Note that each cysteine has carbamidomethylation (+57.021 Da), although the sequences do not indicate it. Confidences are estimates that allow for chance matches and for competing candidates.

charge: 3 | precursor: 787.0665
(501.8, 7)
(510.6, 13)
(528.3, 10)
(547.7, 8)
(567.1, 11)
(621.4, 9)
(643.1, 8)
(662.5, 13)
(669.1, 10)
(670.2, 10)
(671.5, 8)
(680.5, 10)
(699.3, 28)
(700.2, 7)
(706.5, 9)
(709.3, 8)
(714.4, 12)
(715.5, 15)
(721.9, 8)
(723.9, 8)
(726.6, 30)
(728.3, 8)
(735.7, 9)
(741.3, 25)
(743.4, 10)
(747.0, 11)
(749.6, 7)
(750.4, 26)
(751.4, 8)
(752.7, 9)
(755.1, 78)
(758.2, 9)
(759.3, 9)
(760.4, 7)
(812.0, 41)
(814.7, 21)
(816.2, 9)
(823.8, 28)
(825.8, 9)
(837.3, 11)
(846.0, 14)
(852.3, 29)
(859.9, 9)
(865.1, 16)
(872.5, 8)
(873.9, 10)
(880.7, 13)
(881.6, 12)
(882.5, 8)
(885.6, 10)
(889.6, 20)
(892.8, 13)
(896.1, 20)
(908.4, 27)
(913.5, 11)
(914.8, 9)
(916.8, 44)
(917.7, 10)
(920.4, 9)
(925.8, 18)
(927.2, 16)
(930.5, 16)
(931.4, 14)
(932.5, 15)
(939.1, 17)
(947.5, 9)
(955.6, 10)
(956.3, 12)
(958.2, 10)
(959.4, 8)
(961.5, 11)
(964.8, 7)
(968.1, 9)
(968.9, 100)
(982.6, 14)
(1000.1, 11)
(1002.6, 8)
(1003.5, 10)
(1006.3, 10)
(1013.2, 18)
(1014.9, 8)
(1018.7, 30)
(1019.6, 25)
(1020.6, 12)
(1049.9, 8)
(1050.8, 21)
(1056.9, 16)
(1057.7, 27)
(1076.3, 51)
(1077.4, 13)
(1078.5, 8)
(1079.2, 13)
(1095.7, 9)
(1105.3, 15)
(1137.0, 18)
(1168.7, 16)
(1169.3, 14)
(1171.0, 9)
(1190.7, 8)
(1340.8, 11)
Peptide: DMPAIWSLNAQIPRTLQYGNA
Certainty: fairly high, 90%
Molecular formula: C105H163N29O31S
Monoisotopic mass: 2358.1791 Da
Bond coverage: 5 of 20
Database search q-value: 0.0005
Protein match: Probable circularly permuted 1,3-beta-glucanase P23A10.11c YJL171C (SPBP23A10.11c, Q9P7X4)
Observed mass: 2358.178 Da
Explained peaks: b17^2 968.9 | y16^2 916.8 | b6 or y13-18^2 714.4 | y10^2 567.1 | b12 1340.8 | b5 528.3 | b18^2 1049.9

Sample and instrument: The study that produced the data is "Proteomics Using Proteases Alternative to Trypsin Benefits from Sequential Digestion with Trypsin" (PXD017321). Taxonomy: Schizosaccharomyces pombe OY26. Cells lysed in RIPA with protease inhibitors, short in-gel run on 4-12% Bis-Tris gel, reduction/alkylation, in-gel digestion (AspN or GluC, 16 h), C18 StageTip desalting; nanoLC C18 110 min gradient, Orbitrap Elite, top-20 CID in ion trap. The protease used was Asp-N. Run on LTQ Orbitrap Elite, fragmented with CID. Fragment m/z values are accurate only to about 0.5.